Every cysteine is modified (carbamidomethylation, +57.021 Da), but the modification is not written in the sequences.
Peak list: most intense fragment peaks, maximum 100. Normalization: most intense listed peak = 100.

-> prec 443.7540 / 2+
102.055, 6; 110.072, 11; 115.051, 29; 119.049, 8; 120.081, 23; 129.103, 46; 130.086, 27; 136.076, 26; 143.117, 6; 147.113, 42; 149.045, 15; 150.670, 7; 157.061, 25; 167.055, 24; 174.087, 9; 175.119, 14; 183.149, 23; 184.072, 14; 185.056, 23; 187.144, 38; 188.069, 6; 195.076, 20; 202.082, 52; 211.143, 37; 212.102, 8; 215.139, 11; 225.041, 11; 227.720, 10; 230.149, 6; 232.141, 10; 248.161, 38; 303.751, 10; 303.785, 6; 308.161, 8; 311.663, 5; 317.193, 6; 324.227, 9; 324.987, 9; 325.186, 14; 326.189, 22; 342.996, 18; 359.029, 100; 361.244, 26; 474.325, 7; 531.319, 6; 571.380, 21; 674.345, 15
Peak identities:
147.113  y1
248.161  y2
361.244  y3
474.325  y4
571.380  y5
202.082  b2
129.103  y1-H2O
130.086  y1-NH3
230.149  y2-H2O
184.072  b2-H2O
185.056  b2-NH3
174.087  a2
324.227  int PLL
325.186  int NPL
Proposed peptides:
* SNNPLLTK [99%]
Modifications: none
Share of listed intensity explained: 37%
Bond coverage: 6 of 7
Source protein: MAP kinase-activated protein kinase 2 (MAPk-Ak2, P49071)
Residues the ladder does not order: S1-N2

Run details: The sample was prepared from Drosophila melanogaster. Conditions of this sample: extract: affinity pull-down. Proteins were subjected to digestion with trypsin. Mass spectrometer: Q Exactive. Fragmentation method: HCD.